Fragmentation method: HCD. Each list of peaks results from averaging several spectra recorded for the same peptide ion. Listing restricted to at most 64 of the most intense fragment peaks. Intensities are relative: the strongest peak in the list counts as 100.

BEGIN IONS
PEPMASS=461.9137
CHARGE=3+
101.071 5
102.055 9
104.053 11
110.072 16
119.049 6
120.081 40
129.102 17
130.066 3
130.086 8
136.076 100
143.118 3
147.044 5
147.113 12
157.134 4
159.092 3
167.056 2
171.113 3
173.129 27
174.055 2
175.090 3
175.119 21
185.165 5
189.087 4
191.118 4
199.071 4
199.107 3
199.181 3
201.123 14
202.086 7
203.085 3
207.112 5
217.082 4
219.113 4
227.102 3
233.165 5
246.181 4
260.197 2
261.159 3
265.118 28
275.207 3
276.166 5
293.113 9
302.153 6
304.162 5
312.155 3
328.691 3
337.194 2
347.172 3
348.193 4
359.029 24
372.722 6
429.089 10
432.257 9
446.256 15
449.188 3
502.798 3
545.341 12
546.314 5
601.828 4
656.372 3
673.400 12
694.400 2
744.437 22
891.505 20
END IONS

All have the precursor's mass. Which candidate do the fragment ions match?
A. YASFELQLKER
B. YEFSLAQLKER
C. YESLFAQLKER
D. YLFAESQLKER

C fits best. Ion matches (b and y): 6 for A, 10 for B, 12 for C and 6 for D.

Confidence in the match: 99%
Ions assigned:
101.071 imm. Q
102.055 imm. E
120.081 imm. F
136.076 imm. Y
173.129 int. SL-28
175.119 y1
189.087 int. ES-28
191.118 int. FA-28
199.071 int. ES-18
201.123 int. SL
217.082 int. ES
219.113 int. FA
233.165 int. LF-28
261.159 int. LF
265.118 a2
293.113 b2
304.162 y2
328.691 y5-17(2+)
347.172 int. FAQ
348.193 int. SLF
372.722 y6(2+)
432.257 y3
446.256 y7(2+)
502.798 y8(2+)
545.341 y4
546.314 y9(2+)
601.828 y10-18(2+)
656.372 y5-17
673.400 y5
744.437 y6
891.505 y7